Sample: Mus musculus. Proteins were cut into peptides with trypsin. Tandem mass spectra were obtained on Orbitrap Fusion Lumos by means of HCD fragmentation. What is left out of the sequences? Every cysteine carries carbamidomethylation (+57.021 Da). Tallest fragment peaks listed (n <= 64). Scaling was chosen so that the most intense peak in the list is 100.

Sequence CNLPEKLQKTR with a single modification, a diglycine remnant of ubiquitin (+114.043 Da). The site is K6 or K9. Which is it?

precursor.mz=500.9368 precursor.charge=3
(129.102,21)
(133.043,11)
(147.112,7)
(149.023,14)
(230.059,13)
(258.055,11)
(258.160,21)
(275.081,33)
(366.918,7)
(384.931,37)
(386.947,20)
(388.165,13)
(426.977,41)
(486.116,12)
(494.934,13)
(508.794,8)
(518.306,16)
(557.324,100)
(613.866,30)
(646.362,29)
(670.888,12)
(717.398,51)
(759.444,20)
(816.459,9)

When tested against y3 at 518.306, y4 at 646.362 and y5 at 759.444, the placement at K9 holds and the placement at K6 does not. Position of the modification: K9. Written out: CNLPEKLQK[+114.0429]TR.

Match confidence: very strong
Marked peaks:
133.043	a1
258.055	b2-17
258.160	y2-18
275.081	b2
388.165	b3
494.934	precursor-18^3+
508.794	y7^2+
518.306	y3
557.324	y8^2+
613.866	y9^2+
646.362	y4
670.888	y10^2+
759.444	y5